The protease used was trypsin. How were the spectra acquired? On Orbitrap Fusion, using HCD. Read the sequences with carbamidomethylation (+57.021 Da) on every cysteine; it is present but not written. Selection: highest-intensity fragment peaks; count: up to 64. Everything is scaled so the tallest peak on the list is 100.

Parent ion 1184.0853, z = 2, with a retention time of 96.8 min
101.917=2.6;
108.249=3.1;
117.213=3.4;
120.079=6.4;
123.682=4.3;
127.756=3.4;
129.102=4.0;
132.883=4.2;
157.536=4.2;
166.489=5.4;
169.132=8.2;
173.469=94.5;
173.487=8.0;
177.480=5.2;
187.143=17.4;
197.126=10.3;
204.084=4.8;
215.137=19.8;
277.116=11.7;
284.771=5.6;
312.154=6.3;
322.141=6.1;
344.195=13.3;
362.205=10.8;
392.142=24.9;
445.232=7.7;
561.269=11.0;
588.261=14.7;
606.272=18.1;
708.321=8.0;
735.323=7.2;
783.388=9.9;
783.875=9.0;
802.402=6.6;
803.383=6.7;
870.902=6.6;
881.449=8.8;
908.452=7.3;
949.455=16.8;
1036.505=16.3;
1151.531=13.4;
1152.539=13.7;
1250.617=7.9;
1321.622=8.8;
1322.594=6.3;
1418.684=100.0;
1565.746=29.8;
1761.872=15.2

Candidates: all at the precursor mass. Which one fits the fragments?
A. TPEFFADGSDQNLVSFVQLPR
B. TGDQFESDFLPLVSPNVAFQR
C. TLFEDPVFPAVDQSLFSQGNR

C, that is, TLFEDPVFPAVDQSLFSQGNR.

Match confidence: very high, 99%
Peaks accounted for:
F immonium	120.079
a2	187.143
b2-H2O	197.126
b2	215.137
int. FE	277.116
int. DPV	312.154
b3-H2O	344.195
b3	362.205
int. FED	392.142
y5	561.269
b5-H2O	588.261
b5	606.272
y14^2+	783.388
b7	802.402
y16^2+	881.449
y8	908.452
b8	949.455
y9	1036.505
y10	1151.531
y10 isotope	1152.539
y11	1250.617
y12	1321.622
y13	1418.684
y14	1565.746
y16	1761.872